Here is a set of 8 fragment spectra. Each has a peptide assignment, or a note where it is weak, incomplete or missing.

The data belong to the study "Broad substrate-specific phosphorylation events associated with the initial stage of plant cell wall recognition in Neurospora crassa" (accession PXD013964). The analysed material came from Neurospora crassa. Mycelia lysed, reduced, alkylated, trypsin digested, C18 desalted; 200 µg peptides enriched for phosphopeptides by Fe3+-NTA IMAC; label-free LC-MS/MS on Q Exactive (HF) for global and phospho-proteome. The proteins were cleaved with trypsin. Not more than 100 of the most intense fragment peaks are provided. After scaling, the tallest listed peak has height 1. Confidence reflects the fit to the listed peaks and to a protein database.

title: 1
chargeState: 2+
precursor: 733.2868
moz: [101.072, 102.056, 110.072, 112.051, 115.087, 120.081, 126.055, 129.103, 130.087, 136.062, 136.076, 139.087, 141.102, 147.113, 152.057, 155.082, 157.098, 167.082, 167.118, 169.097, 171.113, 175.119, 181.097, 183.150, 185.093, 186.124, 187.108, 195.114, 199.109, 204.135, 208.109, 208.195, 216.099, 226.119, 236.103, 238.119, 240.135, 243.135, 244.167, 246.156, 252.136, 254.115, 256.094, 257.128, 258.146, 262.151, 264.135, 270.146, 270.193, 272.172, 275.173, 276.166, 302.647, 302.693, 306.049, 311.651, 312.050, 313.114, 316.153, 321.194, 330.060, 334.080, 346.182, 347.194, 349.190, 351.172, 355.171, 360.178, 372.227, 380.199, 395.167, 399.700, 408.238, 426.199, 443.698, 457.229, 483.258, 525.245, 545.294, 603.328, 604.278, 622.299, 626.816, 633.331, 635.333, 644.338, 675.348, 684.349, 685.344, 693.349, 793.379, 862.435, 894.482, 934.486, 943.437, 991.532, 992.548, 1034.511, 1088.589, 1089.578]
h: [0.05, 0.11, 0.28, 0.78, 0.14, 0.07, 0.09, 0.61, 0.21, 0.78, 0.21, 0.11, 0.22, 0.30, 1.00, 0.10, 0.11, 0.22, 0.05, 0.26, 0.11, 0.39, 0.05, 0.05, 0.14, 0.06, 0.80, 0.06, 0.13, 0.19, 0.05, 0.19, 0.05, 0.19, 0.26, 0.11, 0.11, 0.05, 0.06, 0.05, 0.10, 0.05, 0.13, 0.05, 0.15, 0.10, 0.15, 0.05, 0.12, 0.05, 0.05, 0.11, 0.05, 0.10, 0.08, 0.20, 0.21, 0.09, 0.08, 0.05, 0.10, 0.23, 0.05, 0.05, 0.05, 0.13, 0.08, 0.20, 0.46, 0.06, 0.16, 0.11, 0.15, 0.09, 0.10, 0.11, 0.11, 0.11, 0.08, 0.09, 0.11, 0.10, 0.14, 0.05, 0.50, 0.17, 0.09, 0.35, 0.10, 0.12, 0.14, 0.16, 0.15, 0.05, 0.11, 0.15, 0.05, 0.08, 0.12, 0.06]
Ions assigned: {"101.07": "immonium Q", "102.06": "immonium E", "129.10": "y1-H2O+", "130.09": "y1-NH3+", "136.08": "immonium Y", "147.11": "y1+", "167.08": "b2-H3PO4+", "186.12": "y2-H2O+", "187.11": "y2-NH3+", "204.14": "y2+", "258.15": "y3-NH3+", "275.17": "y3+", "334.08": "b3-H3PO4+", "372.23": "y4+", "483.26": "y5-H2O+", "793.38": "y7+", "1034.51": "y9+"}
Best hit: S[+79.9663]PS[+79.9663]IQYEEPAGK
Probability correct: 0.99
Also possible: none close
Backbone bonds with an ion: 6 of 11; Neutral mass: 1464.559 Da; Order not fixed by the main ion series: S1-S3, I4-Q5, Y6-E8

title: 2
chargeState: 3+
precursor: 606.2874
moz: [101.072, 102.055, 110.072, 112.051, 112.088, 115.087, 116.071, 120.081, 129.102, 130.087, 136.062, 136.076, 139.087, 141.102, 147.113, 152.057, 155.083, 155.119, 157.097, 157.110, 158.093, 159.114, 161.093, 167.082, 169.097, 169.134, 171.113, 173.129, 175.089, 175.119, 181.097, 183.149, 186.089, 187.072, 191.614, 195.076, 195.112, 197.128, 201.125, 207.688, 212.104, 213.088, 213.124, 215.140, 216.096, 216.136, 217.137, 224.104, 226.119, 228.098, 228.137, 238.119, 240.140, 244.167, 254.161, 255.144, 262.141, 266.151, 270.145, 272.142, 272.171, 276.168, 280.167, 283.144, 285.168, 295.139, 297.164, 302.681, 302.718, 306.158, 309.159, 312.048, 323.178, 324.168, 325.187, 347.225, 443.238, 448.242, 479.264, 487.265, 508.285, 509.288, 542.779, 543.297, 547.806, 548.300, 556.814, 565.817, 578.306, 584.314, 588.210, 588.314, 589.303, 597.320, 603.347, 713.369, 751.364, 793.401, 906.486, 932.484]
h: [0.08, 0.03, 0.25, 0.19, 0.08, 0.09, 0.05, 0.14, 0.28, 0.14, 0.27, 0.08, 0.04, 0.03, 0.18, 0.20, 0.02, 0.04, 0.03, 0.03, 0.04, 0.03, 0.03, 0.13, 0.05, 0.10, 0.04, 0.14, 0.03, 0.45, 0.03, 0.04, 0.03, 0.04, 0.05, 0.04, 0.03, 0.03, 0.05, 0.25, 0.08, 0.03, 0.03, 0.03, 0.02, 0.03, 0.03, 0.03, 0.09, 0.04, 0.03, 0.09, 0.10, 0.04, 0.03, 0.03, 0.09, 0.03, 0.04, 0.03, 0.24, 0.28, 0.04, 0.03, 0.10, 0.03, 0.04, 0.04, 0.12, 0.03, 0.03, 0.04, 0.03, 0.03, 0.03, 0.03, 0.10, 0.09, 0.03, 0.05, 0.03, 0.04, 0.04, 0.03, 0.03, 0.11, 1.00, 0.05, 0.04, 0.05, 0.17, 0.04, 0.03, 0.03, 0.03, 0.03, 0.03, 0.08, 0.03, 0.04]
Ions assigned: {"101.07": "immonium Q", "112.09": "immonium R-NH3", "157.11": "y1-H2O+", "158.09": "y1-NH3+", "175.12": "y1+", "191.61": "b3++", "240.14": "b4++", "254.16": "y2-H2O+", "255.14": "y2-NH3+", "272.17": "y2+", "285.17": "b2+", "584.31": "y6+"}
Best hit: RQPPPLS[+79.9663]LS[+79.9663]PAGPSPR
Probability correct: 0.85
Also possible: none close
Backbone bonds with an ion: 6 of 15; Neutral mass: 1815.840 Da; Order not fixed by the main ion series: R1-Q2, P5-P10, A11-S14

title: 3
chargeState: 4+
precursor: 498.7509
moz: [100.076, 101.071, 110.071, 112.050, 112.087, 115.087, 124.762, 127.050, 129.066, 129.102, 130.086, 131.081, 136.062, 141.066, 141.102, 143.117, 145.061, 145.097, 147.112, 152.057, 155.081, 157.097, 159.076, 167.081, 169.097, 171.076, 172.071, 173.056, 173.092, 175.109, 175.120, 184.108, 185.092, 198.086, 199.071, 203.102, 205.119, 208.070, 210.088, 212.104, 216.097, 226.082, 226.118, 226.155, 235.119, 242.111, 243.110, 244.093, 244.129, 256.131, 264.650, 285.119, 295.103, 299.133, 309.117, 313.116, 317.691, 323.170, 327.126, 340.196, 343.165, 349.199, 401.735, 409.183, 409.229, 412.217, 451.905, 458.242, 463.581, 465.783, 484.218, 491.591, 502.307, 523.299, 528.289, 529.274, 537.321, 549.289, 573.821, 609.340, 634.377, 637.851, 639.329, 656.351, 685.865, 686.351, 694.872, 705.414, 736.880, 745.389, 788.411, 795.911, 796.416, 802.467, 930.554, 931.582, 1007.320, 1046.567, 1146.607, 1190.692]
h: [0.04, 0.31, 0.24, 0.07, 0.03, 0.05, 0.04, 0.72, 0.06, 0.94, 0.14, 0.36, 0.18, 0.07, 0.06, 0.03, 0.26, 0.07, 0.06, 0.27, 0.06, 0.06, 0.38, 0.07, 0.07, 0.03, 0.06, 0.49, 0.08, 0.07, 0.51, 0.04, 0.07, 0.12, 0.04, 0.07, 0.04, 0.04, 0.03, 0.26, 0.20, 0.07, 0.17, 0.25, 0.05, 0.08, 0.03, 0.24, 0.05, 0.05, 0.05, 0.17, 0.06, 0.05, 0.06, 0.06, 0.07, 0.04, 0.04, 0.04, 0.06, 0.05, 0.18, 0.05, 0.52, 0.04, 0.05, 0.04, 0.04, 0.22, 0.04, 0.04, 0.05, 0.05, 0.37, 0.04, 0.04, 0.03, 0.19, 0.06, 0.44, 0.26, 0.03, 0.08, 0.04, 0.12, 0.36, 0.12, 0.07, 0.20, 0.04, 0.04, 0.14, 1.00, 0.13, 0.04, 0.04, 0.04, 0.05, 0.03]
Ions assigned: {"101.07": "internal GA-CO", "110.07": "immonium H", "112.09": "immonium R-NH3", "129.07": "internal GA", "131.08": "internal AS-CO", "141.07": "internal AS-H2O", "141.10": "internal PA-CO", "145.06": "a2+", "145.10": "internal AT-CO", "155.08": "internal AT-H2O", "159.08": "internal AS", "169.10": "internal PA", "172.07": "internal NG", "173.06": "b2+", "173.09": "internal AT", "175.11": "internal TT-CO", "175.12": "y1+", "185.09": "internal TT-H2O", "203.10": "internal TT", "205.12": "y3++", "216.10": "a3+", "226.08": "b3-H2O+", "226.16": "internal KP", "235.12": "internal PH", "243.11": "internal NGA", "244.09": "b3+", "244.13": "internal DK", "313.12": "b4-H2O+", "317.69": "y5++", "349.20": "y9+++", "401.74": "y7++", "409.23": "y3+", "412.22": "internal DKPA", "463.58": "y13+++", "465.78": "y8++", "523.30": "y9++", "537.32": "y4+", "573.82": "y10++", "609.34": "y11++", "634.38": "y5+", "637.85": "y12++", "685.87": "y13-H2O++", "686.35": "y13-NH3++", "694.87": "y13++", "705.41": "y6+", "736.88": "y14-NH3++", "745.39": "y14++", "795.91": "y15++", "802.47": "y7+", "930.55": "y8+"}
Best hit: GDASATTNGATDKPAPKPHR
Probability correct: 0.99
Also possible: none close
Backbone bonds with an ion: 16 of 19; Neutral mass: 1990.974 Da; Order not fixed by the main ion series: G1-D2, S4-A5, P18-H19

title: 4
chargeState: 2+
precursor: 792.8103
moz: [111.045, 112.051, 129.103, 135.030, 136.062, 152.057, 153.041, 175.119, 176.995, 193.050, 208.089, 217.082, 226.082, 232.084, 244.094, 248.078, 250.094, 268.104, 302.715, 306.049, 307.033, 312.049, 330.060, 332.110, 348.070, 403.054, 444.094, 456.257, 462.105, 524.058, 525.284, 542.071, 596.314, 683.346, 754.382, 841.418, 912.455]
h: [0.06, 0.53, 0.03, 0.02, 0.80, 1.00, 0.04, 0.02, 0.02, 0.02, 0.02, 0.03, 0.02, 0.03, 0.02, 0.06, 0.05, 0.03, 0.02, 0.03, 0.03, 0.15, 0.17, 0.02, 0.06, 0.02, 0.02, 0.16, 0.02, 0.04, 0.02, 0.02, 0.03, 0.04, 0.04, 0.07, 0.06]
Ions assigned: {"175.12": "y1+", "217.08": "b2+", "332.11": "b3+", "456.26": "y4+", "525.28": "y5-H3PO4+", "596.31": "y6-H3PO4+", "683.35": "y7-H3PO4+", "754.38": "y8-H3PO4+", "841.42": "y9-H3PO4+", "912.46": "y10-H3PO4+"}
Best hit: TDDNEASASAS[+79.9663]PPSR
Probability correct: 0.85
Also possible: none close
Backbone bonds with an ion: 4 of 14; Neutral mass: 1583.606 Da; Order not fixed by the main ion series: T1-D2, N4-S11, P12-S14

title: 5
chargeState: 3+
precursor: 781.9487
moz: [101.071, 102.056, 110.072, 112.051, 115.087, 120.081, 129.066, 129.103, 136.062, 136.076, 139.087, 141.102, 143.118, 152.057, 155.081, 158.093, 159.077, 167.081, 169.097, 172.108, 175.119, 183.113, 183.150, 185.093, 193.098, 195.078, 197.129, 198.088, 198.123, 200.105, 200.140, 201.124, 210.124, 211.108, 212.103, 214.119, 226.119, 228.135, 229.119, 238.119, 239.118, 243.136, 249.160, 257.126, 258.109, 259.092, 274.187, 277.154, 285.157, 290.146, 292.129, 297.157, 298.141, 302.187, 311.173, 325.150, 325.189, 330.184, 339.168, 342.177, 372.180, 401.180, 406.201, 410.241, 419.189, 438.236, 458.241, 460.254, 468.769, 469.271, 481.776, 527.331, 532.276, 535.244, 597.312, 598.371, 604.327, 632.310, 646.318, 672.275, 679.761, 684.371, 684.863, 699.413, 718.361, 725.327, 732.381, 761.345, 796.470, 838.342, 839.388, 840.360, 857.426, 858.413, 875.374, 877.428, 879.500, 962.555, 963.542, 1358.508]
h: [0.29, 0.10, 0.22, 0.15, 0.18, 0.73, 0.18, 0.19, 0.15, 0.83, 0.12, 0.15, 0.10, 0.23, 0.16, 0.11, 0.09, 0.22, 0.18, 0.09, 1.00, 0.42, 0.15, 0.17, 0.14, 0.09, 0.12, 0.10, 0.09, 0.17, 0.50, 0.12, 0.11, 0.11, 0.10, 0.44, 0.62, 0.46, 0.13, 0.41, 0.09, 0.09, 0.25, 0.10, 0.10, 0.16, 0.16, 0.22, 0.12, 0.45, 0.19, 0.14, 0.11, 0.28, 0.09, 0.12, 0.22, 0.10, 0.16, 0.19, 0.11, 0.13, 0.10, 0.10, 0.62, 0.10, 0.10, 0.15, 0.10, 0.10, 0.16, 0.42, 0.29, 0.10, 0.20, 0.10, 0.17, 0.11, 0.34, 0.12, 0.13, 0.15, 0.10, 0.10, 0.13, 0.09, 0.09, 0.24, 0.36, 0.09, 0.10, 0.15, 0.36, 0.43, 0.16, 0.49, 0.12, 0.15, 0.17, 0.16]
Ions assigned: {"101.07": "a2+", "102.06": "immonium E", "129.07": "b2+", "136.08": "immonium Y", "158.09": "y1-NH3+", "175.12": "y1+", "200.14": "a3+", "210.12": "b3-H2O+", "228.14": "b3+", "285.16": "internal AVN", "290.15": "y2+", "325.15": "b4-NH3+", "342.18": "b4+", "401.18": "y3-H2O+", "419.19": "y3+", "438.24": "b5-NH3+", "532.28": "y4+", "646.32": "y5+", "761.35": "y6+"}
Best hit: GAVNIDGYDS[+79.9663]DS[+79.9663]DNDNLEDR
Probability correct: 0.80
Also possible: GAVNIDGY[+79.9663]DSDS[+79.9663]DNDNLEDR (0.10); GAVNIDGY[+79.9663]DS[+79.9663]DSDNDNLEDR (0.05)
Localization is not certain.
Neutral mass: 2342.824 Da

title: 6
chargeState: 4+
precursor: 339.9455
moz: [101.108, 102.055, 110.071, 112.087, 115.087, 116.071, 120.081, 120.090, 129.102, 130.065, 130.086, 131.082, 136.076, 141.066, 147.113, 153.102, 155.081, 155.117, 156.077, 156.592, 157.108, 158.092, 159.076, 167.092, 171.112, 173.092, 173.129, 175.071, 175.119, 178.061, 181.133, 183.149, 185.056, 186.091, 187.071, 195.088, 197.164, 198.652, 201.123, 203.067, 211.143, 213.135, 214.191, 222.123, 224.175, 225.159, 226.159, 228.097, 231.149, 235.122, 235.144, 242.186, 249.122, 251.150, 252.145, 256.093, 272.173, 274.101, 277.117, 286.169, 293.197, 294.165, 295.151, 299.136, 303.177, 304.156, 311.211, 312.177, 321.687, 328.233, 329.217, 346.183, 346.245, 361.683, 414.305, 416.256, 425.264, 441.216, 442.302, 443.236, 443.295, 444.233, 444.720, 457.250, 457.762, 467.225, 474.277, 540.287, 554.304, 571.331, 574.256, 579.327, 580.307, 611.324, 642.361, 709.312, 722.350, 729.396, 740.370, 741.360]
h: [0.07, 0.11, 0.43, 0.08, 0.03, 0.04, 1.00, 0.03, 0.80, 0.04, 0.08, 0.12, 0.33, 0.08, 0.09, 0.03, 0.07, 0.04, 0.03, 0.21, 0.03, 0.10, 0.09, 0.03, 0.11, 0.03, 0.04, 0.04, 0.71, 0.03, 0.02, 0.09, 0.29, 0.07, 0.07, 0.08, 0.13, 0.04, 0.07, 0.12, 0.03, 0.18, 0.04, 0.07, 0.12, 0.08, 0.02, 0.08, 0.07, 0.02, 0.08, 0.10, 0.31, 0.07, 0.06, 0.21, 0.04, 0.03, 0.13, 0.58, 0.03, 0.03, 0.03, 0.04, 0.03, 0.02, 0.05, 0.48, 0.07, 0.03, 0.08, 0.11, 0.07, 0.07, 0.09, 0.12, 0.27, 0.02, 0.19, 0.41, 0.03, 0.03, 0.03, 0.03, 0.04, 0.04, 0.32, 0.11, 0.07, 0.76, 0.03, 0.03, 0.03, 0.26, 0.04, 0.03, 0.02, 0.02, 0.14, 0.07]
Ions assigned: {"101.11": "a1+", "112.09": "immonium R-NH3", "129.10": "y1-H2O+", "130.09": "y1-NH3+", "147.11": "y1+", "214.19": "a2+", "224.18": "b2-H2O+", "225.16": "b2-NH3+", "242.19": "b2+", "256.09": "internal ADS-H2O", "274.10": "internal ADS", "286.17": "y5++", "311.21": "b3-H2O+", "321.69": "y6++", "329.22": "b3+", "414.31": "a4+", "442.30": "b4+", "457.25": "y4-NH3+", "474.28": "y4+", "554.30": "y5-NH3+", "571.33": "y5+", "642.36": "y6+", "729.40": "y7+"}
Best hit: KLSIADSAPGNRK
Probability correct: 0.99
Also possible: none close
Backbone bonds with an ion: 8 of 12; Neutral mass: 1355.753 Da; Order not fixed by the main ion series: K1-L2, A5-D6, G10-R12

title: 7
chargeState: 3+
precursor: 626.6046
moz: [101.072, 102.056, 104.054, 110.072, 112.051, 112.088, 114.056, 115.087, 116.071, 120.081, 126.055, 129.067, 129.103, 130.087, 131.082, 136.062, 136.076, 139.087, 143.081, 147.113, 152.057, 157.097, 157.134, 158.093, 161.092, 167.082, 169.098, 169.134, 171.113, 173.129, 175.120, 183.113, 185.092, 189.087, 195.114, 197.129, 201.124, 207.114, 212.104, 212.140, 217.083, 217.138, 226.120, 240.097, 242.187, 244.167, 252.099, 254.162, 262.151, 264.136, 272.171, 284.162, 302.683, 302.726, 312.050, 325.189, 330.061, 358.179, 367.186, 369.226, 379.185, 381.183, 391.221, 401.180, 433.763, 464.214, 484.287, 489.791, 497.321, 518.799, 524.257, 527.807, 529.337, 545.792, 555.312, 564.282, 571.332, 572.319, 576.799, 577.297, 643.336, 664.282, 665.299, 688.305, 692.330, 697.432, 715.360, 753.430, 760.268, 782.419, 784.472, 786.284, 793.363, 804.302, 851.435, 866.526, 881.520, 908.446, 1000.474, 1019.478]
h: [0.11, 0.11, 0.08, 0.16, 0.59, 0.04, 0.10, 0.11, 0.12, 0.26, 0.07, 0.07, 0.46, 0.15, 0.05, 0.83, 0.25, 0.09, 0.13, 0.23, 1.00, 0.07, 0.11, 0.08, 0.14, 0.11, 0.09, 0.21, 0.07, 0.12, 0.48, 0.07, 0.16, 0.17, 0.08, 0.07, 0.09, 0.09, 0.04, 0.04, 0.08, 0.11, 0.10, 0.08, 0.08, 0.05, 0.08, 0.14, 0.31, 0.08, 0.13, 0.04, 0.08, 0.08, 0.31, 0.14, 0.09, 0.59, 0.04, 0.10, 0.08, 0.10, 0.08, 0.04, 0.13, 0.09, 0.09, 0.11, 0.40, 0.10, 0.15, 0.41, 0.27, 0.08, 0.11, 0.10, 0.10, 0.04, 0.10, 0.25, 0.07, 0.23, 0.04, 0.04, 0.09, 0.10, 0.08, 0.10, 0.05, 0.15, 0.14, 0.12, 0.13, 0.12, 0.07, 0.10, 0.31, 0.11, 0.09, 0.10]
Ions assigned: {"102.06": "a1+", "112.09": "immonium R-NH3", "158.09": "y1-NH3+", "175.12": "y1+", "217.08": "a2+", "262.15": "y2+", "381.18": "b7-H3PO4++", "401.18": "b3+", "464.21": "y4+", "577.30": "y5+", "692.33": "y6+", "793.36": "y7+", "1019.48": "y9+"}
Best hit: EDRPPS[+79.9663]PPETDLSDSR
Probability correct: 0.90
Also possible: none close
Backbone bonds with an ion: 8 of 15; Neutral mass: 1876.792 Da; Order not fixed by the main ion series: E1-R3, P4-P7, P8-E9, S13-D14

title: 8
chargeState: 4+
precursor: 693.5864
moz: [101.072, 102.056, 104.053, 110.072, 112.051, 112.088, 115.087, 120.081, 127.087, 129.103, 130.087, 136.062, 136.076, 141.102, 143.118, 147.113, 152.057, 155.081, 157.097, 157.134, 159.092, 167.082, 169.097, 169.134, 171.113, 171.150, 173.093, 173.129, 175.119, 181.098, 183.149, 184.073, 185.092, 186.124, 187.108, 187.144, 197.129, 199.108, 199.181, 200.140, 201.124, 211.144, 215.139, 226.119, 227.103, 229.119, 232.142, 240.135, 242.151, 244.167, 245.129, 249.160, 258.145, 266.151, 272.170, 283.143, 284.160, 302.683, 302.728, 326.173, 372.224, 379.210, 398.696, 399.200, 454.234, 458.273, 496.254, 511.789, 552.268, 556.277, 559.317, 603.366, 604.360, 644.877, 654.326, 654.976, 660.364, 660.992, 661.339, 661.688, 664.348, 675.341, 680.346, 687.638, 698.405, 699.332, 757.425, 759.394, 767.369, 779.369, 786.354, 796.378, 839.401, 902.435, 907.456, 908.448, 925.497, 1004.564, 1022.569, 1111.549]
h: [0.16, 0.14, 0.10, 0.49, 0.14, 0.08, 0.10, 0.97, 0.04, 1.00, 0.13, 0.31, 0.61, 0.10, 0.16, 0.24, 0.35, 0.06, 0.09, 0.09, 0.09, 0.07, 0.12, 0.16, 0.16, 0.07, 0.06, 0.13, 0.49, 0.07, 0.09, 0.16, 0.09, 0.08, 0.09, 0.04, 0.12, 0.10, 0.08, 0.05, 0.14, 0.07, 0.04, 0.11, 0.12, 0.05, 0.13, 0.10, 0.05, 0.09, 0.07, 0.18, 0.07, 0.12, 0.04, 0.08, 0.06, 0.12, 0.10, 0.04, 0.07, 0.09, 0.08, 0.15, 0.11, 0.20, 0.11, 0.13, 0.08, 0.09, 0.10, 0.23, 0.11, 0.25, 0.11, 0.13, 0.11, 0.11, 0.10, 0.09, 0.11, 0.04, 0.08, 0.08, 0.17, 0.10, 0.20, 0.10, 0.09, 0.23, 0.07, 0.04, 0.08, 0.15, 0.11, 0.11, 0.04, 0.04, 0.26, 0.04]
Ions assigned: {"104.05": "immonium M", "110.07": "immonium H", "112.09": "immonium R-NH3", "120.08": "immonium F", "175.12": "y1+", "245.13": "y2-NH3+", "266.15": "internal PPA", "284.16": "internal VSP", "379.21": "y7++", "399.20": "b5-H3PO4+", "458.27": "y4+", "496.25": "b6-H3PO4+", "511.79": "y10++", "559.32": "y5+", "660.36": "y6+", "680.35": "b8-H3PO4+", "699.33": "internal PVSMHF", "757.43": "y7+", "767.37": "b9-H3PO4+", "925.50": "y9+", "1004.56": "y10-H2O+", "1022.57": "y10+"}
Best hit: SGKGS[+79.9663]PPSSVSPVSMHFPPAPTTPVSR
Probability correct: 0.55
Also possible: SGKGSPPSSVS[+79.9663]PVSMHFPPAPTTPVSR (0.15); S[+79.9663]GKGSPPSSVSPVSMHFPPAPTTPVSR (0.10)
Localization is not certain.
Neutral mass: 2770.316 Da